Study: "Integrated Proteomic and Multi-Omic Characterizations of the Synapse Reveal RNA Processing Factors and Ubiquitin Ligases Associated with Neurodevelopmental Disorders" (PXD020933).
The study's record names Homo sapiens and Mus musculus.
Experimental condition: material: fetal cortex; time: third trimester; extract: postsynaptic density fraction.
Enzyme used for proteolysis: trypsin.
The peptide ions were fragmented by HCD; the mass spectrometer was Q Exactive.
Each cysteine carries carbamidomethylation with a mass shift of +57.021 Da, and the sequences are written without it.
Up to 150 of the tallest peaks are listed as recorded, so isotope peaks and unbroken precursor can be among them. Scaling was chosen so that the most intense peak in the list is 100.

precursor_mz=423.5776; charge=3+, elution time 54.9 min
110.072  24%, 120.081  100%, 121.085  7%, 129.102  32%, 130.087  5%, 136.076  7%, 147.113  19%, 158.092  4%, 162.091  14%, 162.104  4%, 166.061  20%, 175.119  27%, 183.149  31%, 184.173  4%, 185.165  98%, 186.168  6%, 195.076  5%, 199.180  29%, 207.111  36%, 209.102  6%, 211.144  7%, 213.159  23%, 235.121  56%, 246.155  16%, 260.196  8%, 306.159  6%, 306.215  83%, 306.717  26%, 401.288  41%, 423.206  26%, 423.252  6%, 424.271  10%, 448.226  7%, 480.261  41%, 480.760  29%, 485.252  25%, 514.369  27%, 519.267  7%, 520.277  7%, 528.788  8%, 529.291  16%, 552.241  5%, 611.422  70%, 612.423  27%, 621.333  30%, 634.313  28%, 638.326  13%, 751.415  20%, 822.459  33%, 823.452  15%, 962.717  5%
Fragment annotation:
m/z 120.081: immonium F
m/z 185.165: a2
m/z 480.261: y8(2+)
m/z 822.459: y7
m/z 129.102: y1-H2O
m/z 480.760: y8(2+) isotope
m/z 110.072: immonium H
m/z 213.159: b2
m/z 751.415: y6
m/z 147.113: y1
m/z 638.326: y5
m/z 260.196: y2
m/z 528.788: y9(2+)
m/z 520.277: y9-NH3(2+)
m/z 121.085: immonium F isotope
m/z 186.168: a2 isotope
m/z 306.159: internal PHA
m/z 130.087: y1-NH3
Best candidate: LVPHAIAFCLK
Estimated probability: 99%
Modified residues: only the fixed ones
Formula: C60H97N15O13S
Cleavages seen: 7 of 10
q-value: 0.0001
Observed mass: 1267.711 Da
Order not fixed by the main ion series: L1-V2, A7-C9